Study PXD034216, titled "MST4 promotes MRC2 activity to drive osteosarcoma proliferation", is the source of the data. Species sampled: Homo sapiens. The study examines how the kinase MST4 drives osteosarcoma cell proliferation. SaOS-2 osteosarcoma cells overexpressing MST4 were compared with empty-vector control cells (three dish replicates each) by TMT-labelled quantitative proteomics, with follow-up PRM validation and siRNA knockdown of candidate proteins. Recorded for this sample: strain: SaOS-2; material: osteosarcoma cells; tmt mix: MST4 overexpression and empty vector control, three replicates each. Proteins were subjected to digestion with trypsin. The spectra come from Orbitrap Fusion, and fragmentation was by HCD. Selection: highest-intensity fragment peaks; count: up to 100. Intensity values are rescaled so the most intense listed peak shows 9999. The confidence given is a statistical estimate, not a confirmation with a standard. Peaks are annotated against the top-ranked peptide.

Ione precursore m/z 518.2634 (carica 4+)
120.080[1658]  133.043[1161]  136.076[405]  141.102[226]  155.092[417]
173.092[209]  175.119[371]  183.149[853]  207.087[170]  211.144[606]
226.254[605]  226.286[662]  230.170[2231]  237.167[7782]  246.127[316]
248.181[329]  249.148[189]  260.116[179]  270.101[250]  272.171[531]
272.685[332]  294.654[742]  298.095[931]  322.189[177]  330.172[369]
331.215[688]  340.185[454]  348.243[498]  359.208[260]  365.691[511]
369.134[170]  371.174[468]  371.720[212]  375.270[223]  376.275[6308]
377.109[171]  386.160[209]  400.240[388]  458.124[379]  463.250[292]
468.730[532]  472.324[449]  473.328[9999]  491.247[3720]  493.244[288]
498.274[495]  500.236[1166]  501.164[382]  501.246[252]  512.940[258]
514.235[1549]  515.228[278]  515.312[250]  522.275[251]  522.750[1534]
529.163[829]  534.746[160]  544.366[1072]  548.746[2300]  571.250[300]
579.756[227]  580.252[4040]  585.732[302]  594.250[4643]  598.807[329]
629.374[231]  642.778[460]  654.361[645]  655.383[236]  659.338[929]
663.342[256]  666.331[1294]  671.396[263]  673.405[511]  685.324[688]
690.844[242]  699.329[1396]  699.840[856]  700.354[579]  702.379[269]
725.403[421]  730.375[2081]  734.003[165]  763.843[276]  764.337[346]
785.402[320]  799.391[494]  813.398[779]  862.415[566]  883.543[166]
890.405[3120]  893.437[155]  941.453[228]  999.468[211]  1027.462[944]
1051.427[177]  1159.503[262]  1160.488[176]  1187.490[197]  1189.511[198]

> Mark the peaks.
- 376.275: y1 +K[+229.1629]
- 473.328: y2 +P
- 237.167: y2++
- 544.366: y3 +A
- 272.685: y3++
- 673.405: y4 +E
- 883.543: y6 +PL
- 331.215: b1 +[+229.1629]-T
- 491.247: b2 +C[+57.0215]
- 659.338: b4 +PA
- 730.375: b5 +A
- 890.405: b6 +C[+57.0215]
- 1027.462: b7 +H
- 514.235: b7++
- 1187.490: b8 +C[+57.0215]
- 594.250: b8++
- 642.778: b9++ +P
- 763.843: b11++ +LE
- 463.250: a2
- 702.379: a5
- 862.415: a6
- 999.468: a7
- 1159.503: a8
- 183.149: int(PL-CO)
- 211.144: int(PL)
- 270.101: int(C[+57.0215]H-CO)
- 298.095: int(C[+57.0215]H)
- 340.185: int(PLE)
- 369.134: int(AC[+57.0215]H)
- 371.174: int(C[+57.0215]PL)
- 458.124: int(C[+57.0215]HC[+57.0215])
- 529.163: int(AC[+57.0215]HC[+57.0215])
- 133.043: immonium C(cam)
- 230.170: tag ion

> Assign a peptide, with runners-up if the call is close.
[+229.1629]-TC[+57.0215]PAAC[+57.0215]HC[+57.0215]PLEAPK[+229.1629] [high, 99%]